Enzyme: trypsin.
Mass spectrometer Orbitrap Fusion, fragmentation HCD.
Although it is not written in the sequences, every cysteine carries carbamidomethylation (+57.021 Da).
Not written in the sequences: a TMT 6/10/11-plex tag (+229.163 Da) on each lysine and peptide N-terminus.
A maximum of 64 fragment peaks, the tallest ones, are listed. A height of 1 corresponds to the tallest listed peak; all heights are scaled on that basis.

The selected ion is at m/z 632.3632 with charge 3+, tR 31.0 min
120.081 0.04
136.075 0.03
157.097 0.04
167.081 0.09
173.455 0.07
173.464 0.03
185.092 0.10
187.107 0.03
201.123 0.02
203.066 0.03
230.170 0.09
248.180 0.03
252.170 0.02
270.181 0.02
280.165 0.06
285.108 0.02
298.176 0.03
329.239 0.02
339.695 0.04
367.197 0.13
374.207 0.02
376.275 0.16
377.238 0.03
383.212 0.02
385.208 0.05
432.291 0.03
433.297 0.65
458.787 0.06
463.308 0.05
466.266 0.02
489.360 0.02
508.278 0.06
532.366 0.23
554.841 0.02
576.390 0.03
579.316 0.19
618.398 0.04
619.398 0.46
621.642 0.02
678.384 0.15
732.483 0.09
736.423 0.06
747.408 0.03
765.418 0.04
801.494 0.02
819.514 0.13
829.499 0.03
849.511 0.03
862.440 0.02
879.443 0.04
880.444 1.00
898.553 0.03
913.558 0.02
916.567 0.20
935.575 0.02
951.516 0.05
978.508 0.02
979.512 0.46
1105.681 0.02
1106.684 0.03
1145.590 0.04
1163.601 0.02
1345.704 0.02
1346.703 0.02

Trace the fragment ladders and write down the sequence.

The precursor, m/z 632.3632 with charge state 3+, has neutral mass 1894.068 Da.

From a start of water plus a proton (19.018), the y ions read from the C-terminal end:
y1 376.275: +357.257 = K(+229.16)
y2 433.297: +57.022 = G
y3 532.366: +99.069 = V
y4 619.398: +87.032 = S
y5 732.483: +113.085 = L/I
y6 819.514: +87.031 = S
y7 916.567: +97.053 = P
Last y ion to whole peptide (MH+): 978.51 = an unassigned stretch

b series, read from the N-terminus, starting from a proton (1.007):
b1 377.238: +376.231 = F with the terminal +229.16
b2 508.278: +131.040 = M
b3 579.316: +71.038 = A
b4 678.384: +99.068 = V
b5 765.418: +87.034 = S
b6 880.444: +115.026 = D
b7 979.512: +99.068 = V
b9 1163.601: +184.089 = possibly P + S

Peptide: FMAVSDVPSLSVGK | calculated mass: 1894.064 Da. The masses do not tell L from I, so that choice is not read from the ladders.

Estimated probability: 99%
Peaks accounted for:
* 120.081 = Imm-F
* 157.097 = internal VG
* 167.081 = internal PS-H2O
* 185.092 = internal PS
* 187.107 = internal VS
* 201.123 = internal SL
* 203.066 = internal SD
* 230.170 = whole tag
* 280.165 = internal PSL-H2O
* 298.176 = internal PSL
* 376.275 = y1
* 377.238 = b1
* 385.208 = internal PSLS
* 433.297 = y2
* 458.787 = y7 2+
* 508.278 = b2
* 532.366 = y3
* 579.316 = b3
* 619.398 = y4
* 678.384 = b4
* 732.483 = y5
* 747.408 = b5-H2O
* 765.418 = b5
* 819.514 = y6
* 862.440 = b6-H2O
* 880.444 = b6
* 898.553 = y7-H2O
* 916.567 = y7
* 951.516 = a7
* 979.512 = b7
* 1145.590 = b9-H2O
* 1163.601 = b9
* 1345.704 = b11-H2O
* 1346.703 = b11-H2O isotope